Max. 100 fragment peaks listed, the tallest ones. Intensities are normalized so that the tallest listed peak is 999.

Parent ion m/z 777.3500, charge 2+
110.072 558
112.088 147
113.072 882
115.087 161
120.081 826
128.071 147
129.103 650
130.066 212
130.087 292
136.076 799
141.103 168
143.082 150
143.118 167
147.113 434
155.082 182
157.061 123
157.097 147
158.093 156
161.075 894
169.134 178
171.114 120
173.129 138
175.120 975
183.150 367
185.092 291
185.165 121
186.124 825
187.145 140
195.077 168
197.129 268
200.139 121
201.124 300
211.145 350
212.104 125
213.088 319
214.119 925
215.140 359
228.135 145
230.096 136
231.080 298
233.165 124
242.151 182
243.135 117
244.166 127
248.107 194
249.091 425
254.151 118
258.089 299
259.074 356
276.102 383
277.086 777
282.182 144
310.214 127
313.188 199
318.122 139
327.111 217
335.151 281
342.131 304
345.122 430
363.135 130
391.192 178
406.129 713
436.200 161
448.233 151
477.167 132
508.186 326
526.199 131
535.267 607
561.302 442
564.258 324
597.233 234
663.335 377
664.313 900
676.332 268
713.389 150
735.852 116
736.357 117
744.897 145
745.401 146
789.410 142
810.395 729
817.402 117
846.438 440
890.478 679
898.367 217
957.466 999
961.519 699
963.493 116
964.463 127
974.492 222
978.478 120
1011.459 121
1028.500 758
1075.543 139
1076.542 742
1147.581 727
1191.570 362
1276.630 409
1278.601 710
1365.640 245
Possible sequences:
* (+57.02)-MSSYAFFVQTC(+57.02)R, 85%
Mods: carbamidomethylation on the N-terminus and carbamidomethylation on C11
Elemental formula: C68H100N18O20S2
Theoretical neutral mass: 1552.6803 Da
Precursor mass error: +3.3 ppm
Matched intensity: 32%
Backbone bonds with an ion: 10 of 11
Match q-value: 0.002
Order not fixed by the main ion series: F7-V8
Fragment ions:
957.47  y7
175.12  y1
161.08  a1
120.08  Imm-F
136.08  Imm-Y
1028.50  y8
810.40  y6
1278.60  y10
345.12  b3-H2O
276.10  b2
1191.57  y9
508.19  b4-H2O
564.26  y4
258.09  b2-H2O
335.15  y2
1365.64  y11
597.23  b5
248.11  a2
436.20  y3
158.09  y1-NH3
112.09  Imm-R-NH3
318.12  y2-NH3
526.20  b4
363.14  b3

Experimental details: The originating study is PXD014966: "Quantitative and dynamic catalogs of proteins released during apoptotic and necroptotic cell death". Derived from Homo sapiens. Sample details: time: 7 h; method: label-free. Digestion protease: trypsin. Frag. method: HCD.